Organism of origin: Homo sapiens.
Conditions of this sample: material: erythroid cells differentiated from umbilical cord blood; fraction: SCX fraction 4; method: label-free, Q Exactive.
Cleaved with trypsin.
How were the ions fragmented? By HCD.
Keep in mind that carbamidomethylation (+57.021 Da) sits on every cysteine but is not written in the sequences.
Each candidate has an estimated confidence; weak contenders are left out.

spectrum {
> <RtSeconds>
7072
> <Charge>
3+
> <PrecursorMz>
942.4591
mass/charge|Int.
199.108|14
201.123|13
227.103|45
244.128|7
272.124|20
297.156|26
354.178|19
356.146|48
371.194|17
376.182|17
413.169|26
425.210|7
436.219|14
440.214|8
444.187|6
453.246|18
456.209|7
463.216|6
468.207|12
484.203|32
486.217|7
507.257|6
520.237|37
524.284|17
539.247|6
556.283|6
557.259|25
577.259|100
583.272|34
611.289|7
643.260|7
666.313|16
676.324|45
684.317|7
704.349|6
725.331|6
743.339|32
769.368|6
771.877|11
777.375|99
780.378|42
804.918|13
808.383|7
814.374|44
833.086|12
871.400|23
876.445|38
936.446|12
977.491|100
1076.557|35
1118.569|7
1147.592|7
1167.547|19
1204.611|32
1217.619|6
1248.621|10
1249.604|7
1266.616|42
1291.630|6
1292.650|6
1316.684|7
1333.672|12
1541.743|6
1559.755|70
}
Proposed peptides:
#1 N[+0.9840]GVVDAWAGPAQVPEEGAVTVTVGGSGGDK (confidence 0.99)
Mods: deamidation on N1
Elemental formula: C121H189N33O45
Calculated mass: 2824.3515 Da
Organism: Homo sapiens
Observed mass: 2824.355 Da
Fragment matches:
| m/z | ion |
|---|---|
| 376.182 | y4 |
| 463.216 | y5 |
| 520.237 | y6 |
| 577.259 | y7 |
| 676.324 | y8 |
| 777.375 | y9 |
| 876.445 | y10 |
| 977.491 | y11 |
| 1076.557 | y12 |
| 1147.592 | y13 |
| 1204.611 | y14 |
| 1333.672 | y15 |
| 1559.755 | y17 |
| 780.378 | y17²⁺ |
| 272.124 | b3 |
| 371.194 | b4 |
| 486.217 | b5 |
| 557.259 | b6 |
| 743.339 | b7 |
| 814.374 | b8 |
| 871.400 | b9 |
| 1167.547 | b12 |
| 1266.616 | b13 |
| 1541.743 | y17-H2O |
| 771.877 | y17-NH3²⁺ |
| 468.207 | b5-H2O |
| 539.247 | b6-H2O |
| 725.331 | b7-H2O |
| 1248.621 | b13-H2O |
| 1249.604 | b13-NH3 |
| 244.128 | a3 |
| 936.446 | precursor-H2O³⁺ |
| 199.108 | internal PE-CO |
| 201.123 | internal VT |
| 227.103 | internal PE |
| 297.156 | internal PAQ |
| 354.178 | internal GPAQ |
| 356.146 | internal PEE |
| 413.169 | internal PEEG |
| 444.187 | internal DAWA |
| 484.203 | internal PEEGA |
| 583.272 | internal PEEGAV |